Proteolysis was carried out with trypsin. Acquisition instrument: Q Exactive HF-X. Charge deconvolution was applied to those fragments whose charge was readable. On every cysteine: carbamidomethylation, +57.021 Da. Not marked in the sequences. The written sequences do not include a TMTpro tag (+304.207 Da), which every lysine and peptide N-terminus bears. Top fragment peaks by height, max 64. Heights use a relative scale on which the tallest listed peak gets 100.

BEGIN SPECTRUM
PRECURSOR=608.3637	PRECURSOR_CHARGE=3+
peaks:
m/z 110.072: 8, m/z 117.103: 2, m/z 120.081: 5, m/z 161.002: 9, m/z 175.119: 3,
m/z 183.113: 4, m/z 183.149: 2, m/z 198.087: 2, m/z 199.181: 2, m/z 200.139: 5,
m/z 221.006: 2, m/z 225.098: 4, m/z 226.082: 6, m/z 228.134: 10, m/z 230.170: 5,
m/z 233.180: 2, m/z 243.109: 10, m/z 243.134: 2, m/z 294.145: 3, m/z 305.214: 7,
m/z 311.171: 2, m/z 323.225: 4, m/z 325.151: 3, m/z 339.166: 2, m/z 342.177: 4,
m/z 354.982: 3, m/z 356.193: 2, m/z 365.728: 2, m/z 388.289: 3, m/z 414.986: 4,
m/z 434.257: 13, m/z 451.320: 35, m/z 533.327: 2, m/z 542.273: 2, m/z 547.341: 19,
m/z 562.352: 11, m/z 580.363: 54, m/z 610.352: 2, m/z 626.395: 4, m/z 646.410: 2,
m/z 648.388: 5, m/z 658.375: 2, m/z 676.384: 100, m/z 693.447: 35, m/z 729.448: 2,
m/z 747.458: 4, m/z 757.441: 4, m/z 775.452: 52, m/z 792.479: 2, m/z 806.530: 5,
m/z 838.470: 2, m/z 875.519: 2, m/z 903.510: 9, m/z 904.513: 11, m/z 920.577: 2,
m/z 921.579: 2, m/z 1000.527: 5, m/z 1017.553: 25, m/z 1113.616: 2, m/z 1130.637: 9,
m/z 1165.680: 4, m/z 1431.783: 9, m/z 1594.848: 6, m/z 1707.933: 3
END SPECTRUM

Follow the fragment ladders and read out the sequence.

With m/z 608.3637 and charge 3+, the precursor has a neutral mass of 1822.069 Da.

The y-ion series, read from the C-terminus, with a start of 19.018 (water plus a proton):
y1 451.320: +432.302 = K(+304.21)
y2 580.363: +129.043 = E
y3 693.447: +113.084 = L/I
y4 806.530: +113.083 = L/I
y5 920.577: +114.047 = N
Remainder from the last y ion to MH+: 902.50 = a gap (residues unknown)

The b-ion series, read from the N-terminus, with a start of 1.007 (one proton):
b1 434.257: +433.250 = E with the terminal +304.21
b2 547.341: +113.084 = L/I
b3 676.384: +129.043 = E
b4 775.452: +99.068 = V
b5 903.510: +128.058 = Q
b6 1017.553: +114.043 = N
b7 1130.637: +113.084 = L/I
Remainder from the last b ion to MH+ minus water: 674.43 = a gap (residues unknown)

The matched peptide reads ELEVQNLLEK and has a calculated mass of 1822.070 Da. The masses do not tell L from I, so that choice is not read from the ladders.

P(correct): 0.99
What each peak is: internal VQ-CO = 200.14, internal VQ = 228.13, internal QN = 243.11, internal LE = 243.13, intact tag = 305.21, internal VQN = 342.18, internal QNL = 356.19, b1 = 434.26, y1 = 451.32, b2 = 547.34, y2-H2O = 562.35, y2 = 580.36, a3 = 648.39, b3-H2O = 658.38, b3 = 676.38, y3 = 693.45, a4 = 747.46, b4-H2O = 757.44, b4 = 775.45, y4 = 806.53, a5 = 875.52, b5 = 903.51, y5 = 920.58, b6-NH3 = 1000.53, b6 = 1017.55, b7-NH3 = 1113.62, b7 = 1130.64